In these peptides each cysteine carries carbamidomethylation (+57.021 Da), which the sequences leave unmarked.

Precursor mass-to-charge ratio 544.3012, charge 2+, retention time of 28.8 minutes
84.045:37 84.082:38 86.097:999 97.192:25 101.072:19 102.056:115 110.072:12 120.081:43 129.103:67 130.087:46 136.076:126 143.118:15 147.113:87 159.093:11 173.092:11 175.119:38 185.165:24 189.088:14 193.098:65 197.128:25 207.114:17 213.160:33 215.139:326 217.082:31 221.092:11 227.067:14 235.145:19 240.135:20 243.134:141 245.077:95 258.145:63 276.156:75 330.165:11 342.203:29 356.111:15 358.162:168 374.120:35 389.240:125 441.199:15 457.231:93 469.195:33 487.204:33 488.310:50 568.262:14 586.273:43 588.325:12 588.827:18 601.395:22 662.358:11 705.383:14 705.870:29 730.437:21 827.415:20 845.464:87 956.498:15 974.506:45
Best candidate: LEDELVIEK (confidence 50%); or LEDELVLEK (confidence 50%)
These differ only by I and L, which have the same mass.
Neutral mass: 1086.588 Da
Annotated peaks (first sequence):
ion	m/z
y1	147.11
y2	276.16
y3	389.24
y4	488.31
y5	601.40
y6	730.44
y7	845.46
y8	974.51
b2	243.13
b3	358.16
b4	487.20
y1-H2O	129.10
y1-NH3	130.09
y2-H2O	258.15
y8-H2O	956.50
b4-H2O	469.20
a2	215.14
a3	330.17
internal LV-CO	185.17
internal LV	213.16
internal ED-CO	217.08
internal ED-H2O	227.07
internal ED	245.08
internal ELV	342.20
internal EDE-H2O	356.11
internal EDE	374.12
internal DELV	457.23
Imm-E-H2O	84.05
Imm-K-NH3	84.08
Imm-L/I	86.10
Imm-E	102.06

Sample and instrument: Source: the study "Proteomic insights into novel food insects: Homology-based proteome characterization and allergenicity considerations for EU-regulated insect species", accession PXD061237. Peptides were generated by digestion with trypsin. Run on Q Exactive HF.